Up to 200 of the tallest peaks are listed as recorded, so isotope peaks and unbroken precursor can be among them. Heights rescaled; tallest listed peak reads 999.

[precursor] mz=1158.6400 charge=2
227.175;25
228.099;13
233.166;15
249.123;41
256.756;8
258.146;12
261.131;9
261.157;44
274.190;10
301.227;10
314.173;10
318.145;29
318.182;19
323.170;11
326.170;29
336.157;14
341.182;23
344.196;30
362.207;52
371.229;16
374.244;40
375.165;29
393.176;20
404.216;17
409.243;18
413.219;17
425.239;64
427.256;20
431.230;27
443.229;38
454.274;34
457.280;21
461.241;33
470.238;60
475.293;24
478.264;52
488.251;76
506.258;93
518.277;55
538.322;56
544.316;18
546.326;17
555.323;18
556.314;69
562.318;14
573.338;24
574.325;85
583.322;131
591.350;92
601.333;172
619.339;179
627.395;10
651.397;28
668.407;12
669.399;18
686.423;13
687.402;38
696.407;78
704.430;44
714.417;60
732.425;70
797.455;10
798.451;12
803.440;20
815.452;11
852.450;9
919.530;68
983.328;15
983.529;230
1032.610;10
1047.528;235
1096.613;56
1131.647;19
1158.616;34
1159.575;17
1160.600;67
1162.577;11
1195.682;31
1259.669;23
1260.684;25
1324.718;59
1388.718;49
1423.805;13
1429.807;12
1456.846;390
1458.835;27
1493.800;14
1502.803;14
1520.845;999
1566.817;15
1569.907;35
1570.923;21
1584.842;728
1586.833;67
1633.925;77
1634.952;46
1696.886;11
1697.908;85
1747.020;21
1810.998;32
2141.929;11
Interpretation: LGSTFLLPVEVIPM(+15.99)AITPVM(+15.99)R (almost certain)
Chemical formula: C106H178N24O29S2
Calculated mass: 2315.2633 Da
Protein match: Ribose-5-phosphate isomerase A (rpiA, B1XL11)
Protein positions: 131-151
Neutral mass: 2315.265 Da
Peak labels:
1520.85 y14-CH4SO
1584.84 b15
1047.53 y9
983.53 y9-CH4SO
619.34 b6
601.33 b6-H2O
506.26 b5
591.35 a6
1697.91 y15
1633.93 y15-CH4SO
488.25 b5-H2O
732.43 b7
1160.60 y10
425.24 PVEV internal
714.42 b7-H2O
1324.72 y12-CH4SO
1096.61 y10-CH4SO
538.32 PVEVI internal
518.28 y4
478.26 a5
362.21 TFL internal
1388.72 y12
704.43 a7
374.24 FLL internal
454.27 y4-CH4SO
1811.00 y16
1195.68 y11-CH4SO
344.20 TFL-H2O internal
326.17 PVE internal
341.18 b4-H2O
1259.67 y11
803.44 y7
393.18 GSTF internal
555.32 y5-CH4SO
1566.82 y14-H2O
668.41 y6-CH4SO
258.15 b3

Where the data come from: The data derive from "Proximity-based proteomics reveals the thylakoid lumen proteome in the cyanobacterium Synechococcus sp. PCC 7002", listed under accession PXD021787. Species in the dataset: Synechococcus sp. and Picosynechococcus sp. PCC 7002. Experimental condition: strain: PCC 7002; material: cells; medium: A+ medium, 37 °C, continuous light; treatment: biotin-phenol 2.5 mM 30 min then H2O2 10 mM 1 min (APEX2 labelling); extract: streptavidin enrichment of biotinylated proteins, on-bead trypsin digest. Proteins were subjected to digestion with trypsin. The data come from Q Exactive HF-X. Fragments with a clear isotope pattern were recalculated as singly charged ions.